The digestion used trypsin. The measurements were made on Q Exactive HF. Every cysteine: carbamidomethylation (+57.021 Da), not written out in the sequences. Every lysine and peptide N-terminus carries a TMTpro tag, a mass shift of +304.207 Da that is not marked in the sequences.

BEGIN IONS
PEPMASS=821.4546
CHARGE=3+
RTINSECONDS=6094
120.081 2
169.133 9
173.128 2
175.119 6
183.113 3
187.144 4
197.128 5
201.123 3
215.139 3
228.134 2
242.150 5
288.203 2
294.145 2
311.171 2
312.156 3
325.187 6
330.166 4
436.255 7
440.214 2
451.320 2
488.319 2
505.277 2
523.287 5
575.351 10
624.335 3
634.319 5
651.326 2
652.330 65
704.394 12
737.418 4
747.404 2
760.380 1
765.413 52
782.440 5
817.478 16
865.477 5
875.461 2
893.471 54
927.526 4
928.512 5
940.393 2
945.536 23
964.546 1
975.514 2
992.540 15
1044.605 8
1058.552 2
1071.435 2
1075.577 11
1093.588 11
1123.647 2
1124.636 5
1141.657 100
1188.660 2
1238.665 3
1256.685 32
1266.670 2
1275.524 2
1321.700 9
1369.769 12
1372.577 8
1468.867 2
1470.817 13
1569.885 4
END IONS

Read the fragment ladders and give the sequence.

Taking the precursor at m/z 821.4546 with its charge of 3+, we get a neutral mass of 2461.342 Da.

y series from the C-terminal end, starting value H2O + H+ (19.018):
y1 175.119: +156.101 = R
y2 288.203: +113.084 = L/I
y4 488.319: +200.116 = tentatively L/I + S, or T + V, order unknown
y5 575.351: +87.032 = S
y6 704.394: +129.043 = E
y7 817.478: +113.084 = L/I
y8 945.536: +128.058 = Q
y9 1044.605: +99.069 = V
y10 1141.657: +97.052 = P
y11 1256.685: +115.028 = D
y12 1369.769: +113.084 = L/I
y13 1470.817: +101.048 = T
y14 1569.885: +99.068 = V
Delta (MH+ - last y): 892.46 = residues not identified by this step

b-ion series, N-terminus onward, starting at 1.007 (a proton):
b1 436.255: +435.248 = M with the terminal +304.21
b2 523.287: +87.032 = S
b3 652.330: +129.043 = E
b4 765.413: +113.083 = L/I
b5 893.471: +128.058 = Q
b6 992.540: +99.069 = V
b7 1093.588: +101.048 = T
b9 1321.700: +228.112 = tentatively D + L/I, or E + V, or M + P, order unknown

What the steps support is MSELQVTLDPVQLES{200.116}LR; they leave the rest open. Each L may be isoleucine.

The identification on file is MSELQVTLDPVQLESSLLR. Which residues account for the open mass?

The gap of 200.116 is SL, calculated 200.116.
The peptide's calculated mass is 2461.342 Da.

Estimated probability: 99%
Fragment annotation: PV-CO internal (169.133), VT-CO internal (173.128), y1 (175.119), VT-H2O internal (183.113), TL-CO internal (187.144), PV internal (197.128), VT internal (201.123), TL internal (215.139), QV internal (228.134), LQ internal (242.150), y2 (288.203), DPV internal (312.156), PVQ internal (325.187), SEL internal (330.166), b1 (436.255), DPVQ internal (440.214), y4 (488.319), b2-H2O (505.277), b2 (523.287), y5 (575.351), a3 (624.335), b3-H2O (634.319), b3 (652.330), y6 (704.394), a4 (737.418), b4-H2O (747.404), b4 (765.413), y7 (817.478), a5 (865.477), b5-H2O (875.461), b5 (893.471), y8-H2O (927.526), y8-NH3 (928.512), y8 (945.536), a6 (964.546), b6-NH3 (975.514), b6 (992.540), y9 (1044.605), b7-H2O (1075.577), b7 (1093.588), y10-H2O (1123.647), y10-NH3 (1124.636), y10 (1141.657), b8-H2O (1188.660), y11-H2O (1238.665), y11 (1256.685), b9 (1321.700), y12 (1369.769), y13 (1470.817), y14 (1569.885)